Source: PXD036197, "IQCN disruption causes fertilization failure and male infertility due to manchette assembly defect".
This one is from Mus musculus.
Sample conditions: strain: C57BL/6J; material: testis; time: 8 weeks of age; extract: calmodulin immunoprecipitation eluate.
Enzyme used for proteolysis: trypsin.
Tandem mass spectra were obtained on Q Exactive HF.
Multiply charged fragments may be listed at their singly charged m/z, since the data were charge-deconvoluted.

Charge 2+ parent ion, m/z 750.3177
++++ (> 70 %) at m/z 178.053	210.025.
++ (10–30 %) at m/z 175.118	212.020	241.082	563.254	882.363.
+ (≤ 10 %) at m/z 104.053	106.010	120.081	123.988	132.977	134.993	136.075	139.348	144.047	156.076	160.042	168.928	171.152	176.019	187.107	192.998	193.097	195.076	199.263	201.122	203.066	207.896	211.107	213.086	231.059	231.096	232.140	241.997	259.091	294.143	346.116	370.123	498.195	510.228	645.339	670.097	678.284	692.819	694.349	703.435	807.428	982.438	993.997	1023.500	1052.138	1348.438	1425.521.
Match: DDMDSEIAIYDGR (0.90)
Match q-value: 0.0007; Measured neutral mass: 1498.621 Da; Residues the ladder does not order: M3-D4, S5-E6, A8-I9, Y10-D11
Identified fragments: 104.053: imm. M; 136.075: imm. Y; 175.118: y1; 203.066: a2; 231.059: b2; 232.140: y2; 510.228: y4; 694.349: y6; 807.428: y7; 1023.500: y9